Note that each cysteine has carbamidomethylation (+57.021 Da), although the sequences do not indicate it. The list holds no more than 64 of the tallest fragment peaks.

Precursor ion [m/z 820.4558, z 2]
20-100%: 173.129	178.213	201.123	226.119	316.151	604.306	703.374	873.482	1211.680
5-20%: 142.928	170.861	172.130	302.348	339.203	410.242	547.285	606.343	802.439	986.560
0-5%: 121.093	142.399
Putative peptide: SLDLPQIAVVGGQSAGK 99%
Modifications: none
Molecular formula: C71H122N20O24
Calculated monoisotopic mass: 1638.8941 Da
Share of listed intensity explained: 88%
Cleavages seen: 9 of 16
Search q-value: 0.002
Cleavage: one end was not made by the enzyme
Ions assigned: [(173.13, "a2"), (201.12, "b2"), (226.12, "PQ internal"), (316.15, "b3"), (339.20, "LPQ internal"), (410.24, "PQIA internal"), (547.29, "y6"), (604.31, "y7"), (606.34, "y13^2"), (703.37, "y8"), (802.44, "y9"), (873.48, "y10"), (986.56, "y11"), (1211.68, "y13")]

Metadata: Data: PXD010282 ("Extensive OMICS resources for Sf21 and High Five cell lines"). Organisms in this study: Spodoptera frugiperda and Trichoplusia ni. The sample: strain: High Five; material: cells; extract: tryptic peptides, high pH reversed-phase prefractionated; method: MaxQuant Andromeda peak list, HCD FTMS. Peptides were produced with trypsin as the protease. Fragment m/z values are singly charged equivalents where a charge could be assigned, and as recorded otherwise.